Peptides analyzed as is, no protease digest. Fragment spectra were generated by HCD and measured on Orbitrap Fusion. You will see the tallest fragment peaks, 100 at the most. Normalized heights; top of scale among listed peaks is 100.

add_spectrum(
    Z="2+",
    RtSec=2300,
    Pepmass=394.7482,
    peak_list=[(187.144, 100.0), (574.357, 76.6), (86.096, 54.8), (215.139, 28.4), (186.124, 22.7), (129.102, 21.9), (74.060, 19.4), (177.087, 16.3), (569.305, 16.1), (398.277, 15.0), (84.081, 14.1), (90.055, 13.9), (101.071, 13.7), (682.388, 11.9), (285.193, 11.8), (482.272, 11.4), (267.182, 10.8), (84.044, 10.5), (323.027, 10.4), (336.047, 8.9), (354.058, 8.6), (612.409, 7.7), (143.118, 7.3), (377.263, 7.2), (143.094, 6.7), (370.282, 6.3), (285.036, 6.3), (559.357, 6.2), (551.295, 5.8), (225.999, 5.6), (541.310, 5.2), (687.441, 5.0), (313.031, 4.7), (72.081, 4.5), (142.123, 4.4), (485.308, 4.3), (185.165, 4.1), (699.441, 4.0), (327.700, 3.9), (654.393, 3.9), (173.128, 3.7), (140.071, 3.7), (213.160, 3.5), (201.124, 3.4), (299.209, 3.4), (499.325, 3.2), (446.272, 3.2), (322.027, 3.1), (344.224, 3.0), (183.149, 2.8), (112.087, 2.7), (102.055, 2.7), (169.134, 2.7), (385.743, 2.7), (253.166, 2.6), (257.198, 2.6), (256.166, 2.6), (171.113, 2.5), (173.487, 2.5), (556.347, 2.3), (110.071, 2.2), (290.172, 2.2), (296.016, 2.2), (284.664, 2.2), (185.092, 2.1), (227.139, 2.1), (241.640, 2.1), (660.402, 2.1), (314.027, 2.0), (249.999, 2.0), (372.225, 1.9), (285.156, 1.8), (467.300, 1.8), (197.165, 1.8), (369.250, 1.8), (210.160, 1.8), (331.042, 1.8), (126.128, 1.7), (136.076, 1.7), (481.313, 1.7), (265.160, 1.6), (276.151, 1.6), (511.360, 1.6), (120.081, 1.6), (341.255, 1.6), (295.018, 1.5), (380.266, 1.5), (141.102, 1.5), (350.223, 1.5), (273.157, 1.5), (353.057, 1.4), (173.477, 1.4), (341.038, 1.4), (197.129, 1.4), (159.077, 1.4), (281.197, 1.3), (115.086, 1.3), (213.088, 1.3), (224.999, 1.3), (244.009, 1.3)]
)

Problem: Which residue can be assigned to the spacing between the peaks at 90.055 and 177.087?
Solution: A gap of 87.032 fits serine (S), residue mass 87.032.

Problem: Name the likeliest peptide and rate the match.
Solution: TLGKVISA
Probability: 99%

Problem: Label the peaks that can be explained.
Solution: a2 = 187.144 | y6 = 574.357 | imm L/I = 86.096 | b2 = 215.139 | internal GK = 186.124 | a1 = 74.060 | y2 = 177.087 | internal LGKV = 398.277 | imm K-NH3 = 84.081 | y1 = 90.055 | internal GKV = 285.193 | b6 = 612.409 | internal LG-CO = 143.118 | y7 = 687.441 | imm V = 72.081 | internal VI-CO = 185.165 | b7 = 699.441 | internal IS-CO = 173.128 | internal VI = 213.160 | internal IS = 201.124 | internal LGK = 299.209 | b5 = 499.325 | y7²⁺ = 344.224 | precursor-H2O²⁺ = 385.743 | internal LG = 171.113 | y6-H2O = 556.347 | y3 = 290.172 | b5-H2O = 481.313 | internal KVI = 341.255 | b7²⁺ = 350.223 | b2-H2O = 197.129 | y2-H2O = 159.077

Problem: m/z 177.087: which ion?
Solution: Assignment for m/z 177.087: y2, i.e. the last 2 residues (SA), charge 1+.

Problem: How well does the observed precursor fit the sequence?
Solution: The calculated m/z equals 394.7475; accordingly, the error equals +1.9 ppm.

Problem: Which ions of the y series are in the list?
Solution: y1, y2, y3, y6 and y7.